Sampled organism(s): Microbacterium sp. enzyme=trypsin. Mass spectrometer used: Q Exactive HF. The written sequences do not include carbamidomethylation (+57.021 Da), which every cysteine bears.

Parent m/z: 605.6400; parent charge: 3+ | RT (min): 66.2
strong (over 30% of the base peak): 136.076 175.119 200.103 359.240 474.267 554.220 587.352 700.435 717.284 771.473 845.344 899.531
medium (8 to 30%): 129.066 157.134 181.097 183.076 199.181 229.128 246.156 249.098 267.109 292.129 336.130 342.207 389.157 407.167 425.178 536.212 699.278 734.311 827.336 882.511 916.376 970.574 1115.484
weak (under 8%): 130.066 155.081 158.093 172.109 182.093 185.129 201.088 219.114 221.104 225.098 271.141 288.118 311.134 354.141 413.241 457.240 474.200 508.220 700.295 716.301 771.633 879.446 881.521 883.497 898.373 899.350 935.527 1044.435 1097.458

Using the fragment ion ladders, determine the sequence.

The 3+ precursor at m/z 605.6400 corresponds to a neutral mass of 1813.898 Da.

In the y series, reading runs from the C-terminus and begins at water plus a proton (19.018):
y1 175.119: +156.101 = R
y2 246.156: +71.037 = A
y3 359.240: +113.084 = L/I
y4 474.267: +115.027 = D
y5 587.352: +113.085 = L/I
y6 700.435: +113.083 = L/I
y7 771.473: +71.038 = A
y8 899.531: +128.058 = Q
y9 970.574: +71.043 = A
Between the last y ion and the whole peptide (MH+): 844.33 = a stretch of undetermined residues

b ions, from the N-terminus, starting at a proton (1.007):
b2 267.109: +266.102 = a gap, perhaps E + H
b3 354.141: +87.032 = S
b4 425.178: +71.037 = A
b5 554.220: +129.042 = E
b6 717.284: +163.064 = Y
b7 845.344: +128.060 = Q
b8 916.376: +71.032 = A
b9 1044.435: +128.059 = Q
b10 1115.484: +71.049 = A

The steps fix (266.102 Da)SAEYQAQALLDLAR, where a mass stands for residues that they leave open. Any L could be I.

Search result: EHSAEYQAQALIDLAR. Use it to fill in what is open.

266.102 Da is EH, whose residues add up to 266.102.
Its calculated mass is 1813.896 Da, and the precursor gives 1813.898.

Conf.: 0.99
Peak assignments: 136.076 (immonium Y), 157.134 (internal-AL-CO), 158.093 (y1-NH3), 172.109 (internal-QA-CO), 175.119 (y1), 183.076 (internal-AE-H2O), 185.129 (internal-AL), 200.103 (internal-QA), 201.088 (internal-AE), 225.098 (internal-HS), 229.128 (y2-NH3), 246.156 (y2), 249.098 (b2-H2O), 267.109 (b2), 271.141 (internal-AQA), 288.118 (internal-SAE), 292.129 (internal-YQ), 336.130 (b3-H2O), 354.141 (b3), 359.240 (y3), 407.167 (b4-H2O), 413.241 (internal-ALID), 425.178 (b4), 457.240 (y4-NH3), 474.267 (y4), 536.212 (b5-H2O), 554.220 (b5), 587.352 (y5), 699.278 (b6-H2O), 700.435 (y6), 717.284 (b6), 771.473 (y7), 827.336 (b7-H2O), 845.344 (b7), 881.521 (y8-H2O), 882.511 (y8-NH3), 898.373 (b8-H2O), 899.350 (b8-NH3), 899.531 (y8), 916.376 (b8), 970.574 (y9), 1044.435 (b9), 1097.458 (b10-H2O), 1115.484 (b10)